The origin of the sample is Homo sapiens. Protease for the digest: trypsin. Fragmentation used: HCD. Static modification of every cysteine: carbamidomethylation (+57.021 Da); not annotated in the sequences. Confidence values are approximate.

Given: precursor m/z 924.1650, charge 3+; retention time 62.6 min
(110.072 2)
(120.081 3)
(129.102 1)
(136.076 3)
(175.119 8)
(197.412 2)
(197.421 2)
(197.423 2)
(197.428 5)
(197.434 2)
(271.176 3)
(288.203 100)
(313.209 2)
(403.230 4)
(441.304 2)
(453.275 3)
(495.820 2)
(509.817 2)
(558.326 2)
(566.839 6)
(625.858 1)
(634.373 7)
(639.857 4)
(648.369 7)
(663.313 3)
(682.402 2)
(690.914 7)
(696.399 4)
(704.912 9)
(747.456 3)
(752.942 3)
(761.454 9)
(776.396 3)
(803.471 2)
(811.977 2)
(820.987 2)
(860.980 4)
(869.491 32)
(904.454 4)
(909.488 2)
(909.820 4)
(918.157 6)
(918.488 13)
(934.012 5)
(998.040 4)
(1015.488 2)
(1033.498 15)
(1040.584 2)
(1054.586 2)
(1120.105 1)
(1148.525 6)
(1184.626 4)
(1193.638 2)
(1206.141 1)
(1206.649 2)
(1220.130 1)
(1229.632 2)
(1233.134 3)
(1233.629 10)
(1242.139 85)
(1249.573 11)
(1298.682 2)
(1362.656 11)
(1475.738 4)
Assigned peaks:
ion	m/z
Y immonium	136.076
y1	175.119
y2-NH3	271.176
y2	288.203
b2	313.209
y3	403.230
b3	441.304
b8(2+)	453.275
b9(2+)	509.817
b10-NH3(2+)	558.326
b10(2+)	566.839
b11-NH3(2+)	639.857
b11(2+)	648.369
y5	663.313
b12-NH3(2+)	696.399
b12(2+)	704.912
b13-NH3(2+)	752.942
b13(2+)	761.454
y6	776.396
b14-NH3(2+)	803.471
b14(2+)	811.977
b15-NH3(2+)	860.980
b15(2+)	869.491
y7	904.454
parent-H2O(3+)	918.157
parent-NH3(3+)	918.488
b16(2+)	934.012
b17(2+)	998.040
y8-H2O	1015.488
y8	1033.498
b18(2+)	1054.586
b19(2+)	1120.105
y9	1148.525
b20(2+)	1184.626
y21(2+)	1229.632
b21-H2O(2+)	1233.134
b21-NH3(2+)	1233.629
b21(2+)	1242.139
y10	1249.573
b22(2+)	1298.682
y11	1362.656
y12	1475.738
Call: RRKPAPAQLNYLLTDEQIMEDLR - firm
PTMs: none; Chemical formula: C120H200N36O37S; Theoretical neutral mass: 2769.4596 Da; Matched intensity: 87%; Bond coverage: 17 of 22; Species: Homo sapiens; Neutral mass: 2769.473 Da